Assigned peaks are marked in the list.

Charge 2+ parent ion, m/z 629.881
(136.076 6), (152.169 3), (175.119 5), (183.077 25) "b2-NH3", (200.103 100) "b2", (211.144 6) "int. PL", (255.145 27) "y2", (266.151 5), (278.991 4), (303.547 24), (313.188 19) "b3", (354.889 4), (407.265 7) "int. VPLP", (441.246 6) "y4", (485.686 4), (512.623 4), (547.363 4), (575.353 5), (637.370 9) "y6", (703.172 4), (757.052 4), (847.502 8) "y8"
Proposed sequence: AQLVPLPVSVHV
How sure: 99%
Chemical formula: C59H99N15O15
Calculated mass: 1257.7445 Da
Intensity explained: 73%
Bonds covered: 6 of 11
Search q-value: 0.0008
Protein: Alpha-2-HS-glycoprotein (AHSG, A0A5F5Q0V8)
Protein positions: 187-198
Protein's organism: Equus caballus

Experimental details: Organism: Equus caballus. Sample conditions: material: dentin. Peptides were produced with trypsin as the protease. Instrument: Q Exactive HF.